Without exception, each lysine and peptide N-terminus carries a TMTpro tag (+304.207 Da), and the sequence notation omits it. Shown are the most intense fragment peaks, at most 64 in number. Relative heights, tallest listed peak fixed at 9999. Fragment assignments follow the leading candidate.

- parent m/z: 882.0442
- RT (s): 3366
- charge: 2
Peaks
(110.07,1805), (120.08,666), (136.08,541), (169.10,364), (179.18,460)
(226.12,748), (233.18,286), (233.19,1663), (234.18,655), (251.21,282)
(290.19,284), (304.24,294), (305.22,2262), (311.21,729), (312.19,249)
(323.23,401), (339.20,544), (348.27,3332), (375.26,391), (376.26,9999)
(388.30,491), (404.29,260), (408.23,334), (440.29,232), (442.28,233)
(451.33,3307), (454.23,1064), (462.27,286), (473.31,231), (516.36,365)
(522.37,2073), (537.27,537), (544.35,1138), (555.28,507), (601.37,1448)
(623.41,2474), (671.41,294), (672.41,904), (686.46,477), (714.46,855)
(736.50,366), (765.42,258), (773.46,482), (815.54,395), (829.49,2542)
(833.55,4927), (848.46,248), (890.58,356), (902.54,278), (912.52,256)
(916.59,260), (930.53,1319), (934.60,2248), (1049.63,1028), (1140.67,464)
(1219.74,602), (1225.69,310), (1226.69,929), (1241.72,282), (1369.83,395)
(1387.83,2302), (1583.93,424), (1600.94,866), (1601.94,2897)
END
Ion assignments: 451.33 is y1 +K, 522.37 is y2 +A, 623.41 is y3 +T, 736.50 is y4 +L, 833.55 is y5 +P, 934.60 is y6 +T, 1049.63 is y7 +D, 1219.74 is y9 +GI, 1387.83 is y11 +PA, 376.26 is b1 +A, 473.31 is b2 +P, 544.35 is b3 +A, 601.37 is b4 +G, 714.46 is b5 +I, 829.49 is b6 +D, 930.53 is b7 +T, 1140.67 is b9 +PL, 1241.72 is b10 +T, 815.54 is y5-H2O, 916.59 is y6-H2O, 1369.83 is y11-H2O, 912.52 is b7-H2O, 348.27 is a1, 516.36 is a3, 686.46 is a5, 902.54 is a7, 169.10 is internal-PA, 226.12 is internal-PAG, 312.19 is internal-TPL, 339.20 is internal-PAGI, 454.23 is internal-PAGID
Call: APAGIDTPLTAK
Confidence: very high, 99%
Explained intensity: 68%
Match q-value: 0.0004
From protein: Large ribosomal subunit protein mL41 (Mrpl41, Q9CQN7)
Taxon: Mus musculus
Precursor neutral mass: 1762.074 Da

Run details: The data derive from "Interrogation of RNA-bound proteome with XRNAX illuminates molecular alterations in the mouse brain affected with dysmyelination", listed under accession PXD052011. The sample is from Mus musculus. Experimental condition: material: whole brain. Proteolysis was carried out with trypsin. Instrument = Q Exactive HF-X; fragmentation = HCD.